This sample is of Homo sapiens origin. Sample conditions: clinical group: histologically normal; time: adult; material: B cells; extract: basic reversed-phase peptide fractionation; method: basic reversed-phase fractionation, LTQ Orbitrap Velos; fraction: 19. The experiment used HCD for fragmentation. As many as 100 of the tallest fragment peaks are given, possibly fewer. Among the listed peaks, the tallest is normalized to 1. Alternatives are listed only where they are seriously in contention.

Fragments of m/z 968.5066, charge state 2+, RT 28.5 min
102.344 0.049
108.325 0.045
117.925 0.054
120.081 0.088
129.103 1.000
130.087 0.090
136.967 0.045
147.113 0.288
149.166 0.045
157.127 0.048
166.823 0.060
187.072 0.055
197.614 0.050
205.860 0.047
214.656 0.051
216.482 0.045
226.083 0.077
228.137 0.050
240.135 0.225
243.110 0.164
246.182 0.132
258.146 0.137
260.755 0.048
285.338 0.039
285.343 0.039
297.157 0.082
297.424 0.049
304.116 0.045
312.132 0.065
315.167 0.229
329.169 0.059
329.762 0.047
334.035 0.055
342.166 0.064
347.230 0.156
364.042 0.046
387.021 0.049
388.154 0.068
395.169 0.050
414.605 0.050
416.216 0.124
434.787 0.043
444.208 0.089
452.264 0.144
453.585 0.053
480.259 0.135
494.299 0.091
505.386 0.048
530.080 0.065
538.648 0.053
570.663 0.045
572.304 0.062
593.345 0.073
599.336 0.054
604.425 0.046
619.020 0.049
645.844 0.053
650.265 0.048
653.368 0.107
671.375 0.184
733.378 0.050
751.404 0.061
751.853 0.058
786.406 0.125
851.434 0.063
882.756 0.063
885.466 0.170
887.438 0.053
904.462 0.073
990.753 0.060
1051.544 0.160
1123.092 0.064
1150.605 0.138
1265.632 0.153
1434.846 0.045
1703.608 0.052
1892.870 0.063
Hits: {"SGLGEKVDVGKDQEFTVK": 0.99}
Explained intensity: 55%
Species: Homo sapiens
Observed mass: 1934.999 Da
Order taken from the database: S1-L3, G10-D12, Q13-E14
Peak identities:
mz,ion
129.103,y1-H2O
147.113,y1
315.167,b4
240.135,b3-H2O
671.375,b7
885.466,b9
1051.544,y9
347.230,y3
1265.632,y11
1150.605,y10
258.146,b3
246.182,y2
786.406,b8
416.216,a5
653.368,b7-H2O
494.299,y4
130.087,y1-NH3
444.208,b5
120.081,immonium F
297.157,b4-H2O
572.304,b6
751.404,y6
228.137,int(GLG)